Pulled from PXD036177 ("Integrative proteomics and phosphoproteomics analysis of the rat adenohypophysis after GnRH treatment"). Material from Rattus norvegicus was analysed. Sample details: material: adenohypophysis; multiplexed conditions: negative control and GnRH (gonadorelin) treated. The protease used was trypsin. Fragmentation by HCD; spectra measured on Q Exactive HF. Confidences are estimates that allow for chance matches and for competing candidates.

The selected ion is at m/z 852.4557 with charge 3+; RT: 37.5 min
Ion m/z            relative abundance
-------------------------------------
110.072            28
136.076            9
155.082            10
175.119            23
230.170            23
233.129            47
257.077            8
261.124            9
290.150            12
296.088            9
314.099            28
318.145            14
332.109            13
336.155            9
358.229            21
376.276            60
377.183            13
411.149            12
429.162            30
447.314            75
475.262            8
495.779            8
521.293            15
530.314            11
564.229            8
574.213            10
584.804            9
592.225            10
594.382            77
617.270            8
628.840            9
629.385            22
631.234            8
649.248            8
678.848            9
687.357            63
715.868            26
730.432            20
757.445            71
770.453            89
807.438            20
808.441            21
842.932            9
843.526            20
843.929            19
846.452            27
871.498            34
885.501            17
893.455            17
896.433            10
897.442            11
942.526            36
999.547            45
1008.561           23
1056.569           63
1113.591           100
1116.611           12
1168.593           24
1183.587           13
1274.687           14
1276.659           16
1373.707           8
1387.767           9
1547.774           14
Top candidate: (+229.16)-SNVVTIGTDSAIC(+57.02)HTPVVAGTAR
Probability correct: 99%
Elemental formula: C105[13C]4H184N31[15N]O36S
Calculated mass: 2554.3376 Da
Matched intensity: 27%
Bond coverage: 11 of 22
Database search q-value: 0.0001
Residues the ladder does not order: S1-V3, I6-D9, S10-A11, P16-V18, A19-A22
Assigned peaks: 110.07 imm(H) | 175.12 y1 | 230.17 cleaved tag | 475.26 y5 | 495.78 y10-H2O++ | 530.31 b3 | 584.80 y11++ | 629.39 b4 | 730.43 b5 | 770.45 y8 | 842.93 b14++ | 846.45 p-H2O+++ | 871.50 y9 | 893.46 b15++ | 1008.56 y10 | 1116.61 b9 | 1168.59 y11 | 1274.69 b11 | 1387.77 b12